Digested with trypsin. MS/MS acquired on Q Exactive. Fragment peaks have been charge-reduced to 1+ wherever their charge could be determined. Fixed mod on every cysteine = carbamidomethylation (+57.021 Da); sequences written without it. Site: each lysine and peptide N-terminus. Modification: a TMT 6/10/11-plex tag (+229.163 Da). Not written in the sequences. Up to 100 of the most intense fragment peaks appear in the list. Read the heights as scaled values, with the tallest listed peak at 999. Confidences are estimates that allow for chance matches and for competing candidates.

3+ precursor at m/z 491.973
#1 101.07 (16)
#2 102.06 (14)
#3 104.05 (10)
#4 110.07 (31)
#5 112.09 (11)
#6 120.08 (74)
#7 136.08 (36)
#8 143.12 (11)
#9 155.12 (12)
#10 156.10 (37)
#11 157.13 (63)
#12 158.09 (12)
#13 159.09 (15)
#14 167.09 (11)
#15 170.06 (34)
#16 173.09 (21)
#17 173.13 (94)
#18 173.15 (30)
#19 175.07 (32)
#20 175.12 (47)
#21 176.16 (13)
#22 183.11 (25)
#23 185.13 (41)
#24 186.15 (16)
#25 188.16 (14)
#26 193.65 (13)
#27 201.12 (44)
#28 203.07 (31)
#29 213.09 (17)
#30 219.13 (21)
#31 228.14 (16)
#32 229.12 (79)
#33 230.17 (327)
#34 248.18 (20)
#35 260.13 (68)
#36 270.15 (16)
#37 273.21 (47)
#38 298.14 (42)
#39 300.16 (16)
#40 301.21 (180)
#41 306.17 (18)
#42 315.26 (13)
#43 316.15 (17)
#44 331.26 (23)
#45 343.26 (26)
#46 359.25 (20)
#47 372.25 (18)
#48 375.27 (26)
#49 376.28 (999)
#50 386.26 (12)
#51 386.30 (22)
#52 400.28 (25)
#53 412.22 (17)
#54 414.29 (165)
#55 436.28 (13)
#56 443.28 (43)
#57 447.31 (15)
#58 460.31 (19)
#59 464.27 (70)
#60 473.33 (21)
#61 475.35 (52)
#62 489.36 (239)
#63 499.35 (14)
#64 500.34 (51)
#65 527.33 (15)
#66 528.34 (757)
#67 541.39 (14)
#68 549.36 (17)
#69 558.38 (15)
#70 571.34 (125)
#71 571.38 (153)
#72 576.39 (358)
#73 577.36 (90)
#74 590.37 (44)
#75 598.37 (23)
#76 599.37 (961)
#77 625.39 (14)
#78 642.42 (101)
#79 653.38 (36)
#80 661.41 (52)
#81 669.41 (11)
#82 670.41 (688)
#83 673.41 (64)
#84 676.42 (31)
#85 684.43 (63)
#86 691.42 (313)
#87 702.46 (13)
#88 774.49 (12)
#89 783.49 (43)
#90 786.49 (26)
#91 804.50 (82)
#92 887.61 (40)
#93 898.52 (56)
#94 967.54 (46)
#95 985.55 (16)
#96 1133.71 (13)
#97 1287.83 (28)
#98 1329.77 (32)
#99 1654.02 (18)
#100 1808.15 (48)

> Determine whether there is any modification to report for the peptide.
No, there is none to report.

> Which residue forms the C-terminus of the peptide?
Lysine [K].

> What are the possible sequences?
#1 ALNAALDSIK, probability 99%

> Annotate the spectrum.
157.13 internal AL-CO; 173.13 internal SI-CO; 175.07 internal DS-CO; 183.11 internal SI-H2O; 185.13 internal AL; 201.12 internal SI; 203.07 internal DS; 228.14 internal LN; 229.12 internal LD; 230.17 tag ion; 273.21 a(1); 298.14 internal LDS-H2O; 300.16 internal ALD; 301.21 b(1); 316.15 internal LDS; 359.25 y(1)-NH3; 376.28 y(1); 386.30 a(2); 414.29 b(2); 489.36 y(2); 500.34 a(3); 528.34 b(3); 558.38 y(3)-H2O; 571.38 a(4); 576.39 y(3); 599.37 b(4); 642.42 a(5); 653.38 b(5)-NH3; 670.41 b(5); 673.41 y(4)-H2O; 691.42 y(4); 783.49 b(6); 786.49 y(5)-H2O; 804.50 y(5); 898.52 b(7); 967.54 b(8)-H2O; 985.55 b(8)

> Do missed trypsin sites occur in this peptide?
No site was missed.

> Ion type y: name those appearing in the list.
y1, y2, y3, y4 and y5.